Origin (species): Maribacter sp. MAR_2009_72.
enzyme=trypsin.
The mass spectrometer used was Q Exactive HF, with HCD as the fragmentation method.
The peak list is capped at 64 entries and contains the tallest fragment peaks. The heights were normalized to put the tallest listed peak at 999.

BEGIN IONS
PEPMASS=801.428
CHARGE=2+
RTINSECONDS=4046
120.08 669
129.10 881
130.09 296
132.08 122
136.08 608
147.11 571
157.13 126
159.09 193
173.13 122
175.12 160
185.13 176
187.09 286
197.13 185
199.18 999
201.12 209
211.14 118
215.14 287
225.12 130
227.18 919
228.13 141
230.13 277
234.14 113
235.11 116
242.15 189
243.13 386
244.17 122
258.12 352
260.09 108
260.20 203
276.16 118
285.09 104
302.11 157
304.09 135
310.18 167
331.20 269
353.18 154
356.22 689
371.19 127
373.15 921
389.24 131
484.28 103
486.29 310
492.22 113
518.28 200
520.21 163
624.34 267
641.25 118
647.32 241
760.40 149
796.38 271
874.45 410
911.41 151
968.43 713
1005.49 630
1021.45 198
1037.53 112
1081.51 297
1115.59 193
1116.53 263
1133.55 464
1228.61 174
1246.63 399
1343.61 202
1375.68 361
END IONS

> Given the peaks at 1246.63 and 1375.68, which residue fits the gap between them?
The gap is 129.05, which matches glutamate (E), residue mass 129.04.

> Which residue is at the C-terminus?
K, lysine.

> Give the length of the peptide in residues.
It has 13 residues.

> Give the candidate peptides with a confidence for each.
ILELQMNLEEIEK 99%

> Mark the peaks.
129.10 (y1-H2O); 130.09 (y1-NH3); 147.11 (y1); 199.18 (a2); 227.18 (b2); 276.16 (y2); 353.18 (int. ELQ-H2O); 356.22 (b3); 371.19 (int. ELQ); 389.24 (y3); 484.28 (int. LELQ); 518.28 (y4); 647.32 (y5); 760.40 (y6); 874.45 (y7); 1005.49 (y8); 1116.53 (y9-NH3); 1133.55 (y9); 1246.63 (y10); 1375.68 (y11)